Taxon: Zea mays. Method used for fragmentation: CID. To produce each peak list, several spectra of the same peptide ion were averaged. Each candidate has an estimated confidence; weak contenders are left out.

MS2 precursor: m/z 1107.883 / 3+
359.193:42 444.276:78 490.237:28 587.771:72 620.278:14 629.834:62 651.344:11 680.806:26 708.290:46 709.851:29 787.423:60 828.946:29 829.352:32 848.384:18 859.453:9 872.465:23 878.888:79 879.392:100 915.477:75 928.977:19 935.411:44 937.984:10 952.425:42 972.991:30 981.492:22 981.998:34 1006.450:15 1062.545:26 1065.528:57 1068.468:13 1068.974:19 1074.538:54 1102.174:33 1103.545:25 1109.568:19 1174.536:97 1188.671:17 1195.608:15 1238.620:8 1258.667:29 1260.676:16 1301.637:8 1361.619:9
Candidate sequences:
1) NHAPIDLVTLININQSMSWPAASQTEMPSR (prob. 90%)
Mods: none
Molecular formula: C143H229N41O46S2
Residues the ladder does not order: N1-N12, I13-Q15, P20-A21, T25-E26, P28-R30
Peaks accounted for:
- y(3), 359.193
- y(4), 490.237
- y(11)(2+), 587.771
- b(12)(2+), 651.344
- y(12)(2+), 680.806
- b(15)(2+), 828.946
- y(7), 848.384
- b(16)(2+), 872.465
- b(17)-H2O(2+), 928.977
- y(8), 935.411
- b(17)(2+), 937.984
- b(18)-NH3(2+), 972.991
- b(18)(2+), 981.492
- b(18)(2+) isotope, 981.998
- y(9), 1006.450
- b(19)-H2O(2+), 1065.528
- b(19)(2+), 1074.538
- parent-NH3(3+), 1102.174
- y(11), 1174.536
- b(24)(2+), 1301.637